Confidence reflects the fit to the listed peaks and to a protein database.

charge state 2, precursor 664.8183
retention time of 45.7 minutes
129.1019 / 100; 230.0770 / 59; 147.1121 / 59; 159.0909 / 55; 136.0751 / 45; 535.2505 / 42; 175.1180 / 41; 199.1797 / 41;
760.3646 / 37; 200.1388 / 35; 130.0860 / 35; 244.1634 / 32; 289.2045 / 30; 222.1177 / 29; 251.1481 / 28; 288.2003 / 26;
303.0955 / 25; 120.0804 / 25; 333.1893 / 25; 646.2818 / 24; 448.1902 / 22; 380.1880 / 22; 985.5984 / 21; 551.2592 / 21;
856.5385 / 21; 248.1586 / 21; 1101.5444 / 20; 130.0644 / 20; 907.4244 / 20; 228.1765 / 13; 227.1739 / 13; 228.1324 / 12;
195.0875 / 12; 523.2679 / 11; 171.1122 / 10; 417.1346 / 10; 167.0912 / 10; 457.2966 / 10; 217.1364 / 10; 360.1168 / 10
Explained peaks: 147.1121 = y1 | 333.1893 = y2 | 760.3646 = y6 | 907.4244 = y7 | 551.2592 = y9^2+ | 228.1324 = b2 | 129.1019 = y1-H2O | 130.0860 = y1-NH3 | 646.2818 = y5-NH3 | 200.1388 = a2 | 120.0804 = Imm-F | 159.0909 = Imm-W
Match: NLGHFPSQDWK (confidence 98%)
Molecular formula: C61H85N17O17 | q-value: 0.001 | Species: Mus musculus | Observed mass: 1327.622 Da

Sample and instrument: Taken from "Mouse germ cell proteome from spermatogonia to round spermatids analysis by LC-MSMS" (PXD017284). Taxon: Mus musculus. The sample: material: male germ cells; fraction: fraction 3. Digestion was done with trypsin. Acquired on Q Exactive HF with HCD.